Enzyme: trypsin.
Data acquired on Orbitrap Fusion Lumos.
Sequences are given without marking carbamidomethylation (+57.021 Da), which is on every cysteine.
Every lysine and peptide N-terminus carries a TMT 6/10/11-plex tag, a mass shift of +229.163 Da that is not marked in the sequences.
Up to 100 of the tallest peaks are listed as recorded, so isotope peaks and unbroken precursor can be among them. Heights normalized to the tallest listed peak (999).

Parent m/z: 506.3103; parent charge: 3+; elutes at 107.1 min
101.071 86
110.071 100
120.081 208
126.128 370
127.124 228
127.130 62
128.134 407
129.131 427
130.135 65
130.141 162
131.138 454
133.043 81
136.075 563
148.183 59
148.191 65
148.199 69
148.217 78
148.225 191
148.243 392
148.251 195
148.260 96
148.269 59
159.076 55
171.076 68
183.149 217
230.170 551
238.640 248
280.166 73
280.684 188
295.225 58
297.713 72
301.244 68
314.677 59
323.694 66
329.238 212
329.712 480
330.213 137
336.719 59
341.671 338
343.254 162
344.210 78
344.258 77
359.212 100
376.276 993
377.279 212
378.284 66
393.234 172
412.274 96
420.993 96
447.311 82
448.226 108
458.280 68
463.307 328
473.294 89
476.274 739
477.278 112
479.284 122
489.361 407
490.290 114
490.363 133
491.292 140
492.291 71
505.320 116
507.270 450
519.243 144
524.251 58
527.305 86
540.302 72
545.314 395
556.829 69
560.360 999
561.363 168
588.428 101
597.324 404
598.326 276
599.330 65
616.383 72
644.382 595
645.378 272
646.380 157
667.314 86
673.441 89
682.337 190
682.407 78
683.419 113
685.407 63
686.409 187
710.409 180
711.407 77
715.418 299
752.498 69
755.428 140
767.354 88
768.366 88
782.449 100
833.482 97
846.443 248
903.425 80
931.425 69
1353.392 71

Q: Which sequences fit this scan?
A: {"VM[Oxidation]LPSLAPSK": "99%"}

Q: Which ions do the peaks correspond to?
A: reporter 126.13; reporter 127.12; reporter 127.13; reporter 128.13; reporter 129.13; reporter 130.14; reporter 130.14; reporter 131.14; cleaved tag 230.17; y3²⁺ 280.68; a1 301.24; b1 329.24; y1 376.28; y1 iso1 377.28; y1 iso2 378.28; b2-CH4SO 412.27; y2 463.31; b2 476.27; b2 iso1 477.28; y3 560.36; y3 iso1 561.36; b4 686.41; b5-H2O 755.43

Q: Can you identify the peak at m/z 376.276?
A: m/z 376.276, ion y1, the last residue (K), charge 1+.

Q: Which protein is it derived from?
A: Myb-like domain-containing protein (PALM2AKAP2, A0ABI7WW72), residues 1110 to 1119.